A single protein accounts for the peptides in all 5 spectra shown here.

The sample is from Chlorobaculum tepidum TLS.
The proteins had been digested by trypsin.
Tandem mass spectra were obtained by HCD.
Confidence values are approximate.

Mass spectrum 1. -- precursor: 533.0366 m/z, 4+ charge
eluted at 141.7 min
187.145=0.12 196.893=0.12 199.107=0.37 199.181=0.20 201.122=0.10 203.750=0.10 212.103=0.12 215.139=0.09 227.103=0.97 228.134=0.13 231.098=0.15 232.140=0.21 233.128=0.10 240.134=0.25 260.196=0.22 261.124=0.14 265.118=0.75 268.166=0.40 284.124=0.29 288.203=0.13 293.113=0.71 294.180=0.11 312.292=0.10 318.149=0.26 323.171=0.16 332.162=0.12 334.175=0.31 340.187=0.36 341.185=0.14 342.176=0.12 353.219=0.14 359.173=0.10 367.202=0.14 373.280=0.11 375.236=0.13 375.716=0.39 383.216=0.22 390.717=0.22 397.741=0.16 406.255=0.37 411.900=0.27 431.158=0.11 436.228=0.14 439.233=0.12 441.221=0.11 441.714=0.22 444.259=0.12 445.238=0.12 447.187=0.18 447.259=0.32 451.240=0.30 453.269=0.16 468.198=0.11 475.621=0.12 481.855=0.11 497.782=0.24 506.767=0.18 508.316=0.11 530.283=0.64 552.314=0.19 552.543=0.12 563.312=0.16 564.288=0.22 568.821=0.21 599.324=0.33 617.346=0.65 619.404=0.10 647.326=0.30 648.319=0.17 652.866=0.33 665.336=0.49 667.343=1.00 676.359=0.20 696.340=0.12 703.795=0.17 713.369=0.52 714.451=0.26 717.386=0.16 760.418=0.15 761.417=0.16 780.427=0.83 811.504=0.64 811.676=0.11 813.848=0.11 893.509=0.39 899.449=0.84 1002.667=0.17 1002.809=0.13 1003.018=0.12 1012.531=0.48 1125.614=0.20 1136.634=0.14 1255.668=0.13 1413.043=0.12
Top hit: LNAHQTIPEILWNSHSLR (99%)
Fragment ions:
  288.203 y2
  375.236 y3
  599.324 y5
  713.369 y6
  899.449 y7
  1012.531 y8
  506.767 y8²⁺
  1125.614 y9
  563.312 y9²⁺
  676.359 y11²⁺
  451.240 y11³⁺
  228.134 b2
  436.228 b4
  564.288 b5
  665.336 b6
  696.340 y6-NH3
  441.221 y7-H2O²⁺
  441.714 y7-NH3²⁺
  647.326 b6-H2O
  340.187 IPE internal
  453.269 IPEI internal
Likely interfering peptide: VAM(+15.99)PADWPNNLLIK, charge 3, m/z 533.28; its peaks: y2 260.196, b3 318.149, y3 373.280, y6 714.451, y7 811.504

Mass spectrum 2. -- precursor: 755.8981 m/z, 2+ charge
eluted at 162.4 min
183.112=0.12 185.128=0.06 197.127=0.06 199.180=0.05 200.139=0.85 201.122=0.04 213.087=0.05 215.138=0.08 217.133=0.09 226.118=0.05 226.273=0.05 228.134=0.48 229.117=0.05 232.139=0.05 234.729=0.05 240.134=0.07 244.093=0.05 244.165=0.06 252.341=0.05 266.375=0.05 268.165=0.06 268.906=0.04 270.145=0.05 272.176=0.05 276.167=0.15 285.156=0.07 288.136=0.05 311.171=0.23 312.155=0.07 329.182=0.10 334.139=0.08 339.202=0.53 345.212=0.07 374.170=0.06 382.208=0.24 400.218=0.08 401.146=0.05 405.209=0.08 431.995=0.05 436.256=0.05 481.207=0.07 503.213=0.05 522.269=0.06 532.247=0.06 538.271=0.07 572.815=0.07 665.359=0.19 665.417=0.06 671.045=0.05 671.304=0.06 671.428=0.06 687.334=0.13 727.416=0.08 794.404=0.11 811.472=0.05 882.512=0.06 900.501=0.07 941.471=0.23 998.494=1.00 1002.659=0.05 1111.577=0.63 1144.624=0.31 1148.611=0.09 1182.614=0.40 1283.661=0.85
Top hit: NITALGFEFIETR (99%)
Fragment ions:
  276.167 y2
  405.209 y3
  665.359 y5
  794.404 y6
  941.471 y7
  998.494 y8
  1111.577 y9
  1182.614 y10
  1283.661 y11
  228.134 b2
  329.182 b3
  400.218 b4
  311.171 b3-H2O
  312.155 b3-NH3
  382.208 b4-H2O
  200.139 a2
  185.128 AL internal
  197.127 IT-H2O internal
  215.138 IT internal
  334.139 GFE internal
  481.207 GFEF internal

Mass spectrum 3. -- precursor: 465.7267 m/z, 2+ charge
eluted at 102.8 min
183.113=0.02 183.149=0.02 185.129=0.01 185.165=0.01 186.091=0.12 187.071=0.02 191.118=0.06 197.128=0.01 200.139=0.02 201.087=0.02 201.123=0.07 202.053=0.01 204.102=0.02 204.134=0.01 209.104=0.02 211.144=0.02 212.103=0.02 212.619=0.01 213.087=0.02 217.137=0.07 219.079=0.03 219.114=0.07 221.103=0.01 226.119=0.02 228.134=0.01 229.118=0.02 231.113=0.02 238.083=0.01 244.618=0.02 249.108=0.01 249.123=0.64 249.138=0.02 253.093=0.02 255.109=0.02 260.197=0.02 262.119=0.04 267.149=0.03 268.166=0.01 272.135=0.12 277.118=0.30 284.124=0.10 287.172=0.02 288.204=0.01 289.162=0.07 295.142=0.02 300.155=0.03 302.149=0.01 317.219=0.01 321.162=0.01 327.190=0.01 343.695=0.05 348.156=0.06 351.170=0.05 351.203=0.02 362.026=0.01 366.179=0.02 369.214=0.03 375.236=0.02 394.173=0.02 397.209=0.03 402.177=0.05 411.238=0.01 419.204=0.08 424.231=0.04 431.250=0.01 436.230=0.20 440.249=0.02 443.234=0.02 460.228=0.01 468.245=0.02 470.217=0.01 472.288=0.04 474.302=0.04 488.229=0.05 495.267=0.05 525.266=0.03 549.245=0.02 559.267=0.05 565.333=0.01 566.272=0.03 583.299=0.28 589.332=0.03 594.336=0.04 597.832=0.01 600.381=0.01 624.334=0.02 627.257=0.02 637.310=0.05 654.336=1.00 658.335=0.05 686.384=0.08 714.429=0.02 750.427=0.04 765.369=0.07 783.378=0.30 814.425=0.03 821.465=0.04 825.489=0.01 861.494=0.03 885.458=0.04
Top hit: FEAFFNR (99%)
Fragment ions:
  289.162 y2
  436.230 y3
  583.299 y4
  654.336 y5
  783.378 y6
  277.118 b2
  348.156 b3
  272.135 y2-NH3
  419.204 y3-NH3
  566.272 y4-NH3
  637.310 y5-NH3
  765.369 y6-H2O
  249.123 a2
  191.118 AF-CO internal
  201.087 EA internal
  219.114 AF internal
  262.119 FN internal
  267.149 FF-CO internal
  295.142 FF internal
  366.179 AFF internal
Likely interfering peptide: LPADIAGVVAHGM(+15.99)K, charge 3, m/z 465.59; its peaks: b2 211.144, y3 351.170, b4 397.209, y4 488.229, y5 559.267, y6 658.335, y8 814.425, y9 885.458

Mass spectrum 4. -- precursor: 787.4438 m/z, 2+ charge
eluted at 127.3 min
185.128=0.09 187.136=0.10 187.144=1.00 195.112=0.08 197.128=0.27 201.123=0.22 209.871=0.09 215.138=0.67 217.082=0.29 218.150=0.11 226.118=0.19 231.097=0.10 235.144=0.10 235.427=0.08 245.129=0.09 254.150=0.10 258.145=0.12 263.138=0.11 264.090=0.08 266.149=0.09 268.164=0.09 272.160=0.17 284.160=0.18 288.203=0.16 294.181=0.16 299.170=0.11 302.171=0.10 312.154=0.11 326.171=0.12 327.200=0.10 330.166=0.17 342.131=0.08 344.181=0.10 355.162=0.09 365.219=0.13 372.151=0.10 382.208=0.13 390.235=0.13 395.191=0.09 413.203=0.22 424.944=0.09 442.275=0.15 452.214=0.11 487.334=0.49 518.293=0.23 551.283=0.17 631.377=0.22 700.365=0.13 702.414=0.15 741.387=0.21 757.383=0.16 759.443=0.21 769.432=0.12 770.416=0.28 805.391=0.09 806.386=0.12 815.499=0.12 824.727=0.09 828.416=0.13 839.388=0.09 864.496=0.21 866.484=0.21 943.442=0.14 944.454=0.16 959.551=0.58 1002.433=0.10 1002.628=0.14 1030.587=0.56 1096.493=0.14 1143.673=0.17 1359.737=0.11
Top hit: TLSEIAGSLAIQTAAK (99%)
Fragment ions:
  218.150 y2
  390.235 y4
  518.293 y5
  631.377 y6
  702.414 y7
  815.499 y8
  959.551 y10
  1030.587 y11
  1143.673 y12
  1359.737 y14
  215.138 b2
  302.171 b3
  201.123 y2-NH3
  272.160 y3-NH3
  197.128 b2-H2O
  284.160 b3-H2O
  413.203 b4-H2O
  187.144 a2
  185.128 IA internal
  217.082 SE internal
  258.145 GSL internal
  312.154 LSE-H2O internal
  330.166 LSE internal

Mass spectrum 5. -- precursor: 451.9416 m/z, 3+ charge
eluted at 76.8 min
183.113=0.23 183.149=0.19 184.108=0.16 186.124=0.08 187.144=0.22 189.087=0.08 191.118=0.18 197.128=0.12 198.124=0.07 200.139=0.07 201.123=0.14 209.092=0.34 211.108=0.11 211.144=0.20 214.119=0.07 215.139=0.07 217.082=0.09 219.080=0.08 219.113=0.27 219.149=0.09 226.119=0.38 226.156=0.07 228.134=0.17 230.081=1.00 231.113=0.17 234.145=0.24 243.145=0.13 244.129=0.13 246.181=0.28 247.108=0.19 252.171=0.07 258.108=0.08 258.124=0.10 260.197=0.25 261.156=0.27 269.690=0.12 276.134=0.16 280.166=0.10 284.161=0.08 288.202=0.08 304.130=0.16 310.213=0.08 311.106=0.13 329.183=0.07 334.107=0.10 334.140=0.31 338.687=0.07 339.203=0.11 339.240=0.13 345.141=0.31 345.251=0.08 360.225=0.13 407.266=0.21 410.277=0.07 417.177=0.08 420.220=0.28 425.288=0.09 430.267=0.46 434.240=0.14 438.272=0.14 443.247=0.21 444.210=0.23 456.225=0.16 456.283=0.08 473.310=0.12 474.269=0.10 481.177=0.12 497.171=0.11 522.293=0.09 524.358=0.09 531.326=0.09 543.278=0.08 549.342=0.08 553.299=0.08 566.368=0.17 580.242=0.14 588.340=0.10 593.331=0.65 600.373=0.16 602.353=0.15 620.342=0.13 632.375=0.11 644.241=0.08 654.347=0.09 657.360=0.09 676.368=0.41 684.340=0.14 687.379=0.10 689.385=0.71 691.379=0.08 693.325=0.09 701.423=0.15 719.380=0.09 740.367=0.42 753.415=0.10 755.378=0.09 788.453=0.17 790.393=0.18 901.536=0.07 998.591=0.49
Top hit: LNKPLVSEQVVK (99%)
Fragment ions:
  246.181 y2
  345.251 y3
  473.310 y4
  602.353 y5
  689.385 y6
  788.453 y7
  901.536 y8
  998.591 y9
  228.134 b2
  566.368 b5
  456.283 y4-NH3
  211.108 b2-NH3
  339.203 b3-NH3
  549.342 b5-NH3
  200.139 a2
Likely interfering peptide: YM(+15.99)ADFIK, charge 2, m/z 452.22; its peaks: y2 260.197, b2 311.106, y3 407.266, b4 497.171, y4 522.293, y5 593.331, b5 644.241, y6 740.367

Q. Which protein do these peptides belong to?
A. alanine dehydrogenase (CT0650, Q8KEN6).

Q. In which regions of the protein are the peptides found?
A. NITALGFEFIETR (114-126), TLSEIAGSLAIQTAAK (135-150), FEAFFNR (210-216), LNKPLVSEQVVK (248-259), LNAHQTIPEILWNSHSLR (327-344).

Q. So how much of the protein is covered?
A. 66 of the 377 residues, or 18%.